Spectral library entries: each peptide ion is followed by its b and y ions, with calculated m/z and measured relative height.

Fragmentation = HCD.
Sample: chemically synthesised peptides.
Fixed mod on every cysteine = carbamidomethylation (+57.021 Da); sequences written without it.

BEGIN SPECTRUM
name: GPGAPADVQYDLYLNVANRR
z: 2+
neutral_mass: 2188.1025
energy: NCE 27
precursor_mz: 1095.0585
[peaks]
175.119; 7 y1
212.103; 1 b3
283.140; 3 b4
331.220; 1 y2
380.193; 1 b5
451.230; 1 b6
516.300; 1 y4
566.257; 6 b7
615.369; 1 y5
665.325; 2 b8
729.411; 1 y6
762.900; 2 y12(2+)
793.384; 2 b9
812.434; 100 y13(2+)
842.495; 1 y7
869.947; 3 y14(2+)
953.992; 15 y16(2+)
956.447; 1 b10
989.511; 5 y17(2+)
1005.559; 1 y8
1018.021; 50 y18(2+)
1066.548; 4 y19(2+)
1071.474; 23 b11
1118.643; 29 y9
1184.558; 1 b12
1233.670; 1 y10
1396.733; 1 y11
1623.860; 2 y13
END SPECTRUM

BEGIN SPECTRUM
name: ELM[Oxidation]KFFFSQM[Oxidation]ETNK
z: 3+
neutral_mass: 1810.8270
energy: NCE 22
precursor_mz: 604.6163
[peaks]
147.113; 12 y1
243.134; 11 b2
246.127; 1 y4(2+)
261.156; 17 y2
319.644; 10 y5(2+)
362.203; 20 y3
383.674; 18 y6(2+)
390.169; 2 b3
406.704; 3 b6(2+)
427.190; 66 y7(2+)
480.238; 9 b7(2+)
491.246; 36 y4
500.724; 52 y8(2+)
523.754; 8 b8(2+)
574.258; 21 y9(2+)
587.784; 3 b9(2+)
638.281; 92 y5
647.792; 6 y10(2+)
661.301; 3 b10(2+)
665.333; 4 b5
711.840; 31 y11(2+)
725.823; 1 b11(2+)
766.340; 50 y6
776.347; 4 b12(2+)
785.357; 56 y12(2+)
812.401; 14 b6
841.899; 3 y13(2+)
853.372; 100 y7
959.470; 7 b7
1000.440; 27 y8
1046.502; 2 b8
1147.509; 2 y9
1174.560; 2 b9
1294.577; 1 y10
END SPECTRUM

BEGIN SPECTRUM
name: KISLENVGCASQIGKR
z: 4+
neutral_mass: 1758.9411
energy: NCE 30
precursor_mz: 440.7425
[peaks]
175.119; 9 y1
242.186; 4 b2
286.176; 2 b5(2+)
301.193; 1 y5(2+)
303.214; 2 y2
307.164; 4 y8(3+)
326.171; 2 y9(3+)
329.218; 3 b3
343.198; 2 b6(2+)
344.709; 9 y6(2+)
359.194; 1 y10(3+)
360.235; 17 y3
380.227; 27 y7(2+)
392.732; 1 b7(2+)
442.302; 14 b4
460.243; 34 y8(2+)
473.319; 12 y4
488.753; 100 y9(2+)
501.258; 1 b9(2+)
529.284; 1 b15(3+)
538.287; 10 y10(2+)
571.345; 15 b5
595.309; 4 y11(2+)
601.378; 7 y5
659.830; 1 y12(2+)
685.388; 34 b6
688.410; 22 y6
759.447; 22 y7
784.456; 1 b7
919.478; 1 y8
976.499; 3 y9
END SPECTRUM

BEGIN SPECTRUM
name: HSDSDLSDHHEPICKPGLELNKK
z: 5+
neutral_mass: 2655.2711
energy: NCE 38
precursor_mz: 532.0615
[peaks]
147.113; 19 y1
225.098; 100 b2
251.671; 3 y4(2+)
271.596; 2 b5(2+)
275.208; 12 y2
340.125; 42 b3
389.251; 17 y3
420.834; 2 b11(3+)
427.157; 16 b4
449.771; 22 y8(2+)
453.185; 11 b12(3+)
466.271; 2 y12(3+)
497.697; 2 b9(2+)
502.335; 15 y4
513.819; 5 y9(2+)
542.184; 84 b5
554.971; 1 y14(3+)
566.226; 12 b10(2+)
593.834; 7 y10(2+)
600.658; 3 y15(3+)
619.272; 2 b16(3+)
630.747; 14 b11(2+)
631.377; 9 y5
650.376; 2 y11(2+)
655.268; 12 b6
668.011; 3 y17(3+)
679.274; 4 b12(2+)
698.903; 7 y12(2+)
742.300; 2 b7
744.461; 2 y6
801.483; 9 y7
857.327; 7 b8
898.536; 48 y8
994.386; 7 b9
1026.631; 3 y9
1186.661; 3 y10
1260.488; 2 b11
1396.798; 2 y12
END SPECTRUM

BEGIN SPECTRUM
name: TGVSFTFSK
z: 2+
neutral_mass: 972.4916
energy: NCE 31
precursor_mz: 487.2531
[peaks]
147.113; 5 y1
159.076; 32 b2
234.145; 13 y2
258.145; 10 b3
315.168; 1 y5(2+)
345.177; 3 b4
358.684; 1 y6(2+)
381.213; 14 y3
408.219; 2 y7(2+)
482.261; 16 y4
492.245; 1 b5
593.293; 1 b6
629.329; 20 y5
716.361; 100 y6
815.430; 22 y7
872.451; 22 y8
END SPECTRUM

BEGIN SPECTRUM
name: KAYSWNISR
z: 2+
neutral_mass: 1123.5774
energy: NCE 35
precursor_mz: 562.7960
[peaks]
175.119; 27 y1
200.139; 23 b2
262.151; 13 y2
318.661; 1 b5(2+)
338.182; 1 y5(2+)
363.203; 11 b3
375.235; 8 y3
381.698; 1 y6(2+)
432.224; 4 b7(2+)
450.235; 4 b4
463.230; 1 y7(2+)
489.278; 24 y4
498.749; 1 y8(2+)
636.314; 3 b5
675.357; 31 y5
750.357; 2 b6
762.389; 72 y6
863.441; 1 b7
925.453; 100 y7
950.473; 1 b8
996.490; 94 y8
END SPECTRUM

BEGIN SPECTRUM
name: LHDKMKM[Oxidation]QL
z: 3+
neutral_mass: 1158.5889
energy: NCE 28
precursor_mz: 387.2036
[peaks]
132.102; 42 y1
251.150; 100 b2
377.207; 7 b6(2+)
407.196; 8 y3
450.725; 10 b7(2+)
455.230; 29 y7(2+)
514.754; 19 b8(2+)
523.760; 90 y8(2+)
535.291; 9 y4
625.313; 11 b5
666.331; 6 y5
909.453; 9 y7
END SPECTRUM